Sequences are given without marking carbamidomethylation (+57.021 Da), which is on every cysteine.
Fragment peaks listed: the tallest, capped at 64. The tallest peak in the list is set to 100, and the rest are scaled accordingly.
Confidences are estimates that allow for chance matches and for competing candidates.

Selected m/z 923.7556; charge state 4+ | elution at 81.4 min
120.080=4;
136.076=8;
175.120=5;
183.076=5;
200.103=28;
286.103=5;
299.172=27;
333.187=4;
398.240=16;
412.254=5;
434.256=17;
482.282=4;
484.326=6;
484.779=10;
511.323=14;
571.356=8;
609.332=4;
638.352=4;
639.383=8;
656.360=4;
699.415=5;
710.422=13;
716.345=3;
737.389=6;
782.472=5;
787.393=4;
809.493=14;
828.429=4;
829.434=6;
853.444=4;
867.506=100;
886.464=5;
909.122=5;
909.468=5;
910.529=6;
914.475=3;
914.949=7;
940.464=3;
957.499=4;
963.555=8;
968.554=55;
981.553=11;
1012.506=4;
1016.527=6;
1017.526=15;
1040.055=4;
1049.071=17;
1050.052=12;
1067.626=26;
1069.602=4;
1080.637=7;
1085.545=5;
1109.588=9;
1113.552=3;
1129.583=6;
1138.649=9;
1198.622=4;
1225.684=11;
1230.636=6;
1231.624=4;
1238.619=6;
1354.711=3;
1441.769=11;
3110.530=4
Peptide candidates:
#1 AQVVLQAVTAVQTANTPLSGTTVSESAVTPAQSPVLR [99%]
Formula: C159H271N45O55 | Mass error: +3.8 ppm | Bond coverage: 21 of 36 | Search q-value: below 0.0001
Interpreted peaks:
175.120: y1
183.076: b2-17
200.103: b2
299.172: b3
398.240: b4
412.254: int VLQA
434.256: y8^2+
484.326: y4
484.779: y9^2+
511.323: b5
571.356: y5
639.383: b6
699.415: y6
710.422: b7
809.493: b8
867.506: y8
910.529: b9
963.555: b10-18
968.554: y9
1040.055: y21-18^2+
1049.071: y21^2+
1067.626: y10
1080.637: b11
1138.649: y11
1225.684: y12
1354.711: y13
1441.769: y14

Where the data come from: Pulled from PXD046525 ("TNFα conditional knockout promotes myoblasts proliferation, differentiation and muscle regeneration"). Organism: Mus musculus. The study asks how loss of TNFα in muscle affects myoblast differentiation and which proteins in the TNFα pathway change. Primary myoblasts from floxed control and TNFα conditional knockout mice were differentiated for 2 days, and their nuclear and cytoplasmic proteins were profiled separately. Conditions of this sample: material: primary myoblasts; genotype: floxed control (Tnf flox); time: 2 days differentiation; extract: nuclear protein fraction. Digested with trypsin. The peptide ions were fragmented by HCD; the mass spectrometer was Orbitrap Exploris 480.